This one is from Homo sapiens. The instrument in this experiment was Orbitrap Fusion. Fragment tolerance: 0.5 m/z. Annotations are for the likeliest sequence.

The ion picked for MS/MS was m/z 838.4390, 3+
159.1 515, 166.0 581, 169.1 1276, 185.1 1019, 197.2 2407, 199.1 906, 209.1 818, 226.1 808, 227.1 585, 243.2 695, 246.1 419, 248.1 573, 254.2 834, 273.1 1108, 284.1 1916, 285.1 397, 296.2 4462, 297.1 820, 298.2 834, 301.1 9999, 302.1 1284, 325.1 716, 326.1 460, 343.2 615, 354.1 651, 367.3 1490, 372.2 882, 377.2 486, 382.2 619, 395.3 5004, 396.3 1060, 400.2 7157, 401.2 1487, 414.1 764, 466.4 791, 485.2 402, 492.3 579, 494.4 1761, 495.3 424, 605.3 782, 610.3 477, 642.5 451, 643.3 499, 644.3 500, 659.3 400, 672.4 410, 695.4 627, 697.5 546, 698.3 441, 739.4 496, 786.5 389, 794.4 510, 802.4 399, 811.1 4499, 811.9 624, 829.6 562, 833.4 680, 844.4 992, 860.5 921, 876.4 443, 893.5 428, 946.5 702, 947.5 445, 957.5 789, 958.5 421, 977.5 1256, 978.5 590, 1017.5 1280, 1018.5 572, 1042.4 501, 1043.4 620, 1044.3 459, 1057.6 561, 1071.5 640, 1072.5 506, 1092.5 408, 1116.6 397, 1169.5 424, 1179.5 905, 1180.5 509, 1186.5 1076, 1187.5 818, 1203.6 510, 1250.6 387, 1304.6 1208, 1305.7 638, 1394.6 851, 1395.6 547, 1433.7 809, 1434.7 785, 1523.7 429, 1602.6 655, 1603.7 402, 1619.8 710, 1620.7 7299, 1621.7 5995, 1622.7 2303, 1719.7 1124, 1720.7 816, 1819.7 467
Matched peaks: y1 = 185.1, a2 = 273.1, b2-NH3 = 284.1, y2 = 298.2, b2 = 301.1, a3 = 372.2, b3-H2O = 382.2, b3 = 400.2, b3 13C = 401.2, y5 = 610.3, b6 = 695.4, y6 = 739.4, b7 = 794.4, y15²⁺ = 811.1, y16²⁺ = 860.5, y7 = 876.4, b8 = 893.5, y8 = 977.5, y8 13C = 978.5, y20²⁺ = 1057.6, y9 = 1092.5, y10 = 1179.5, y10 13C = 1180.5, y11 = 1250.6, y13 = 1394.6, y13 13C = 1395.6, y14 = 1523.7, b16-H2O = 1619.8, y15 = 1620.7, y15 13C = 1621.7, y16 = 1719.7, y16 13C = 1720.7
Possible sequences:
  YHVPVVVVPEGSASDTHEQAILR(+10.01) (99%)
Molecular formula: C105[13C]6H175N27[15N]4O35 | Theoretical neutral mass: 2512.2950 Da | Precursor mass error: +0.1 ppm | Matched intensity: 49% | Protein's organism: Homo sapiens | Observed mass: 2512.295 Da